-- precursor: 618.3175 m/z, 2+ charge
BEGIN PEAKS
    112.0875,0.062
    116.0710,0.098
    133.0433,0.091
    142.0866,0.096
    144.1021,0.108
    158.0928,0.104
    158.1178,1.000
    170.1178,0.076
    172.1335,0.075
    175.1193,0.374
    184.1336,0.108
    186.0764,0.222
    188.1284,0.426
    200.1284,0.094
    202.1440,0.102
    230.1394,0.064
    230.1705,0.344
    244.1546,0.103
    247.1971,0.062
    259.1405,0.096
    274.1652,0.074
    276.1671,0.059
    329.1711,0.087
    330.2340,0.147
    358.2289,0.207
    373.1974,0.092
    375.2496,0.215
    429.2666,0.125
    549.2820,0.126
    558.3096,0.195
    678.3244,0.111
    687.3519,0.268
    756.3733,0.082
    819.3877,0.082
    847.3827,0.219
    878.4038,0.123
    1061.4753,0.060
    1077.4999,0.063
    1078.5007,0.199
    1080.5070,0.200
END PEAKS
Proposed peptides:
1. [+229.1629]-QAEEC[+57.0215]ITR (very high)
PTMs: a TMT 6/10/11-plex tag on the N-terminus and carbamidomethylation on C5
Chemical formula: C47[13C]4H87N14[15N]O18S
Share of listed intensity explained: 42%
Backbone bonds with an ion: 7 of 7
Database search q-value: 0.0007
Organism: Mus musculus
Fragment annotation:
BEGIN PEAKS
    112.0875,0.062 Imm-R-NH3
    116.0710,0.098 ?
    133.0433,0.091 Imm-C(cam)
    142.0866,0.096 ?
    144.1021,0.108 ?
    158.0928,0.104 y1-NH3
    158.1178,1.000 ?
    170.1178,0.076 ?
    172.1335,0.075 ?
    175.1193,0.374 y1
    184.1336,0.108 ?
    186.0764,0.222 ?
    188.1284,0.426 ?
    200.1284,0.094 ?
    202.1440,0.102 ?
    230.1394,0.064 ?
    230.1705,0.344 whole tag
    244.1546,0.103 ?
    247.1971,0.062 ?
    259.1405,0.096 y2-NH3
    274.1652,0.074 ?
    276.1671,0.059 y2
    329.1711,0.087 ?
    330.2340,0.147 a1
    358.2289,0.207 b1
    373.1974,0.092 ?
    375.2496,0.215 ?
    429.2666,0.125 b2
    549.2820,0.126 y4
    558.3096,0.195 b3
    678.3244,0.111 y5
    687.3519,0.268 b4
    756.3733,0.082 ?
    819.3877,0.082 a5
    847.3827,0.219 b5
    878.4038,0.123 y7
    1061.4753,0.060 ?
    1077.4999,0.063 ?
    1078.5007,0.199 ?
    1080.5070,0.200 ?
END PEAKS

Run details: Source species: Mus musculus. Conditions of this sample: strain: C57BL/6 background; material: tibialis anterior muscle; health: mixed: healthy and Duchenne muscular dystrophy models; time: 16 weeks of age; multiplexed genotypes: wild type, mdx, mdx52 (3 mice each); fraction: IEF fraction 47. The protein sample was treated with trypsin for digestion. Fragment spectra were generated by HCD and measured on Q Exactive.